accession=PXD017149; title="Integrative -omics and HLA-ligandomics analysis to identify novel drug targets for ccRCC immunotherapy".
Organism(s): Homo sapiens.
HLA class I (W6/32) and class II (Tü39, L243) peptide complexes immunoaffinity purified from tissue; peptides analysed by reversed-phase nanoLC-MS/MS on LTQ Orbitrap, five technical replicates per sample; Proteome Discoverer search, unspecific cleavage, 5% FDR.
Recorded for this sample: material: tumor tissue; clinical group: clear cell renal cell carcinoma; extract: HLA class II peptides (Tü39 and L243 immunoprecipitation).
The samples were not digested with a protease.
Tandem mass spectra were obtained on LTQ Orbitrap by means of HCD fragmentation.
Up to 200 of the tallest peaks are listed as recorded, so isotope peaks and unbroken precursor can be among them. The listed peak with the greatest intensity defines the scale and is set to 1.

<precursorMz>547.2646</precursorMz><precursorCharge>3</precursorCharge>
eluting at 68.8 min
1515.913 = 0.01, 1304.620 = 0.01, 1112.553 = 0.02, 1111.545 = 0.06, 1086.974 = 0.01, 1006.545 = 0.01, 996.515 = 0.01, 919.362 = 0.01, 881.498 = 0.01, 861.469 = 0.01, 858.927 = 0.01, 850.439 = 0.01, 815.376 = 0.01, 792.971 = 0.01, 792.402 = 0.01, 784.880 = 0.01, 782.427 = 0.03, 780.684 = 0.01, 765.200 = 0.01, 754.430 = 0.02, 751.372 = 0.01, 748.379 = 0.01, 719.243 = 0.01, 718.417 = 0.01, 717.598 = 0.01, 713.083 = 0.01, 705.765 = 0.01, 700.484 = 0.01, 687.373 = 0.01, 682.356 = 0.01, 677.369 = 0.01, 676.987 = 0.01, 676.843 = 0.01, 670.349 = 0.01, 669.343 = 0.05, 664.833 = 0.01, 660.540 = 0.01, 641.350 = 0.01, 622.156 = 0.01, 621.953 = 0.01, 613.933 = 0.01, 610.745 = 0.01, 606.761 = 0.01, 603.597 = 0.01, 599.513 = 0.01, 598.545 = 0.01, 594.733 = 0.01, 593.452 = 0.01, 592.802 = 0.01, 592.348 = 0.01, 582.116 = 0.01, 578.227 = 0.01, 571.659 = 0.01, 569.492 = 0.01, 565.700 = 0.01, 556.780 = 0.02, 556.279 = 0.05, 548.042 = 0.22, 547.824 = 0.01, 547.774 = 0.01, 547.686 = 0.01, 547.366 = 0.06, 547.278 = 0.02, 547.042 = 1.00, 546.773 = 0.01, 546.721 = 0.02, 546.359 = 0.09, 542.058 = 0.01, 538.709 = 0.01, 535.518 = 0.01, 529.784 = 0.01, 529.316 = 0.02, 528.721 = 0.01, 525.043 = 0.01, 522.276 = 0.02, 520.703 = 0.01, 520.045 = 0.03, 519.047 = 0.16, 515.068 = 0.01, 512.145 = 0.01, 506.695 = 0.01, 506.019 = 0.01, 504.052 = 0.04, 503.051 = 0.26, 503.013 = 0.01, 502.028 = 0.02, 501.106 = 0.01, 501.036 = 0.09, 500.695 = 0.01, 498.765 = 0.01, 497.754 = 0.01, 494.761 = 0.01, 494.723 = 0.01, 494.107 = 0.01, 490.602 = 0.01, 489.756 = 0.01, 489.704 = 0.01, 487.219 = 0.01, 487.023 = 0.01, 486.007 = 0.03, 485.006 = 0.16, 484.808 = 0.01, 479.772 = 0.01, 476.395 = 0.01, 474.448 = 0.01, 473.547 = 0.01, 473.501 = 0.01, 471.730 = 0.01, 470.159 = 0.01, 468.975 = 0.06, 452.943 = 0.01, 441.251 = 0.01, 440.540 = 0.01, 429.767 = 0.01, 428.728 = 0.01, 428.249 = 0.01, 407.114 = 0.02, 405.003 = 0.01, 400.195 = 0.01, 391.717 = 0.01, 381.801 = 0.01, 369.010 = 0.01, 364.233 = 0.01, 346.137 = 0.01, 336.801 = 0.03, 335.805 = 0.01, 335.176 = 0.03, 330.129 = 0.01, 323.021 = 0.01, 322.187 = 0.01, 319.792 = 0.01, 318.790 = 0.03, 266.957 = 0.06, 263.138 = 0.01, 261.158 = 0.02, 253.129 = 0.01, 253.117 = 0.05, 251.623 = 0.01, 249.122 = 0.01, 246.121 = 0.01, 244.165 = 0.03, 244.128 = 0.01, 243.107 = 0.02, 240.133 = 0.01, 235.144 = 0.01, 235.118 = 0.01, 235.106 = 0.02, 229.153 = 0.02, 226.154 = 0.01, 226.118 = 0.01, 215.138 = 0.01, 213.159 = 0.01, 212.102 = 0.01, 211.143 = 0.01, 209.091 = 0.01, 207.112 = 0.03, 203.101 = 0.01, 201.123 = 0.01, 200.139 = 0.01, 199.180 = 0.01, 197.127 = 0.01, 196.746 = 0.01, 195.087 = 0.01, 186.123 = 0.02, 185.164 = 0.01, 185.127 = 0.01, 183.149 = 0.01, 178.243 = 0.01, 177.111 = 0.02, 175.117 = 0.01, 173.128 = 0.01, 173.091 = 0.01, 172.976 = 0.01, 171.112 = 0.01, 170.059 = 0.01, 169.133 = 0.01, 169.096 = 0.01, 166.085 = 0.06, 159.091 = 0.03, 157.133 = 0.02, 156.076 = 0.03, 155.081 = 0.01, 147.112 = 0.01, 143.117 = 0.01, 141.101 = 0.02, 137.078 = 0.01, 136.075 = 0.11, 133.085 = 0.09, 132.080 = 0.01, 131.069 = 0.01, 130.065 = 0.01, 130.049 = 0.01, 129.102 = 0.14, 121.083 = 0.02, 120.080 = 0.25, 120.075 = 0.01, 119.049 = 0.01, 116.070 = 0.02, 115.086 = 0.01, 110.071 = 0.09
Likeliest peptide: ERHVFIVDDFESF - 0.99
PTMs: none; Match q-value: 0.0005; Protein: Collagen alpha-1(XII) chain (COL12A1, Q99715); Neutral mass: 1638.772 Da; Residues whose order the peaks leave open: E1-V4, F10-E11
Marked peaks: 110.07 (imm H) | 120.08 (imm F) | 121.08 (imm F+i) | 166.09 (y1) | 203.10 (b3-H2O^2) | 235.11 (y2-H2O) | 253.12 (y2) | 253.13 (b4-NH3^2) | 330.13 (internal-VDD) | 335.18 (b5^2) | 391.72 (b6^2) | 441.25 (b7^2) | 489.76 (b8-H2O^2) | 498.77 (b8^2) | 522.28 (b4) | 556.28 (b9^2) | 556.78 (b9^2+i) | 641.35 (a5) | 669.34 (b5) | 670.35 (b5+i) | 754.43 (a6) | 782.43 (b6) | 881.50 (b7) | 996.52 (b8) | 1111.55 (b9) | 1112.55 (b9+i)